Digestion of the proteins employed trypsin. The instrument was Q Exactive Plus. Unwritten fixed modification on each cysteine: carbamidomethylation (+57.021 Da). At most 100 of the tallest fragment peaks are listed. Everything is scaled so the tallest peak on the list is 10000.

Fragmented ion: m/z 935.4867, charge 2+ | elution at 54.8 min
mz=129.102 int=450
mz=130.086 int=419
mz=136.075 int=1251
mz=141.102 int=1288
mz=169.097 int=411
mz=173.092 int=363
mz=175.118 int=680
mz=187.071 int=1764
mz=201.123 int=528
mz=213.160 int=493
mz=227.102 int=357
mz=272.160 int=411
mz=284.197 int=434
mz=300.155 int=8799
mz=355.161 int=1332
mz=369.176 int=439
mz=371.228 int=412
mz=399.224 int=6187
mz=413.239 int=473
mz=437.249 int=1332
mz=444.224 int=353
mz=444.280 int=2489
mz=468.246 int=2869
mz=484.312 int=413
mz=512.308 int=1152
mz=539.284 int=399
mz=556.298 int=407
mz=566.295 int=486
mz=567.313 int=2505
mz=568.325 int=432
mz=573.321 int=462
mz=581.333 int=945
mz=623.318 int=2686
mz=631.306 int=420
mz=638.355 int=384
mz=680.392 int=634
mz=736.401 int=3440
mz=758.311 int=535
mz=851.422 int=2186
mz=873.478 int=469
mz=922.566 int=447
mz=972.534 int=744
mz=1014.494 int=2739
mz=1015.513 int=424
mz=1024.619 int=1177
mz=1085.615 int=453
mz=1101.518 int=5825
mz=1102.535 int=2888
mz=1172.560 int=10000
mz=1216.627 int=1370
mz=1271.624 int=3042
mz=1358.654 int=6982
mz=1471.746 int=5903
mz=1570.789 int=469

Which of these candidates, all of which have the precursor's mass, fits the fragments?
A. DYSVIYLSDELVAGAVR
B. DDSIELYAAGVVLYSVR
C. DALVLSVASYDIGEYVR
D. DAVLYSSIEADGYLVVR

DALVLSVASYDIGEYVR (C).

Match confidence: confident
Ion assignments: 136.075 is immonium Y, 175.118 is y1, 187.071 is b2, 201.123 is internal LS, 213.160 is internal LV, 272.160 is a3, 284.197 is internal ALV, 300.155 is b3, 371.228 is a4, 399.224 is b4, 437.249 is y3, 484.312 is a5, 512.308 is b5, 566.295 is y4, 581.333 is b6-H2O, 623.318 is y5, 680.392 is b7-H2O, 736.401 is y6, 851.422 is y7, 1014.494 is y8, 1101.518 is y9, 1172.560 is y10, 1271.624 is y11, 1358.654 is y12, 1471.746 is y13, 1570.789 is y14